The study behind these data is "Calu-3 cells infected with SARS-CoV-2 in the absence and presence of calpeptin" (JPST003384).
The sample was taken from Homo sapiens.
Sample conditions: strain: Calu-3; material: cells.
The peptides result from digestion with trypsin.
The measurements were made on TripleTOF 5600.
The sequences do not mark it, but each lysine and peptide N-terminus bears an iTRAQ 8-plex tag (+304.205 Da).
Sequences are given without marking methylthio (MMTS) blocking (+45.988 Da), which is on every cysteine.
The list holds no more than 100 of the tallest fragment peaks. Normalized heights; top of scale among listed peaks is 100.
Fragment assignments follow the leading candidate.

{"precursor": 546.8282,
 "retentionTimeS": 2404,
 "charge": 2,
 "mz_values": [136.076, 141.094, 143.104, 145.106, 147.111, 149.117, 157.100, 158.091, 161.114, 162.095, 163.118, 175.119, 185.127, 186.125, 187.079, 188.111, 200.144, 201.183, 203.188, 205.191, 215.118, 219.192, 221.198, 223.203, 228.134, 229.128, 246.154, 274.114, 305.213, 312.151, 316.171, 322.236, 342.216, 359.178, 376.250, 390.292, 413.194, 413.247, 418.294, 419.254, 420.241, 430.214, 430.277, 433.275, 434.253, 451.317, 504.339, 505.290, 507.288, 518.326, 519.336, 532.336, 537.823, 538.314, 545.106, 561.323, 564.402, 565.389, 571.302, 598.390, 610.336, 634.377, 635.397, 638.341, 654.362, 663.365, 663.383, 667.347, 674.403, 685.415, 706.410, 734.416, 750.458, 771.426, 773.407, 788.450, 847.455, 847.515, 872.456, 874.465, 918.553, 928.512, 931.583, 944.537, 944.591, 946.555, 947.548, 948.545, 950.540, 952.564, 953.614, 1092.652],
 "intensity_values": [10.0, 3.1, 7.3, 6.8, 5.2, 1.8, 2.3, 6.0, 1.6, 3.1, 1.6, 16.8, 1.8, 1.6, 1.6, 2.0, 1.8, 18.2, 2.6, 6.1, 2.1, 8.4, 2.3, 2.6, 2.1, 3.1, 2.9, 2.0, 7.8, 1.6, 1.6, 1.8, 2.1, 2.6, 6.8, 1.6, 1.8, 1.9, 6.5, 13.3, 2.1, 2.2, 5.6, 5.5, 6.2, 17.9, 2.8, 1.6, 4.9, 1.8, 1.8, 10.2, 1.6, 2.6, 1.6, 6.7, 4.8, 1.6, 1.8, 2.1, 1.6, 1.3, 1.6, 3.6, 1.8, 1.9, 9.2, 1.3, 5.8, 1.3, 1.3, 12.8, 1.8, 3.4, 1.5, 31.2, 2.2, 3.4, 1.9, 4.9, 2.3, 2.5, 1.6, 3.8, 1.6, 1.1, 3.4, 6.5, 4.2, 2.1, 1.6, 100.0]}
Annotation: 158.09 y1-NH3, 175.12 y1, 229.13 y2-NH3, 246.15 y2, 305.21 tag ion, 316.17 internal LMA, 342.22 y3-NH3, 413.25 y4-NH3, 419.25 b1, 430.28 y4, 504.34 a2, 532.34 b2, 537.82 parent-H2O²⁺, 538.31 parent-NH3²⁺, 561.32 y5, 635.40 a3, 663.38 b3, 674.40 y6, 734.42 b4, 847.52 b5, 918.55 b6, 1092.65 parent
Candidate peptides:
  NLMALAR - 99%
PTMs: only the fixed ones
Chemical formula: C40[13C]7H85N14[15N]O12S
Theoretical neutral mass: 1091.6428 Da
Error: -0.9 ppm
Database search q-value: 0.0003
Species: Homo sapiens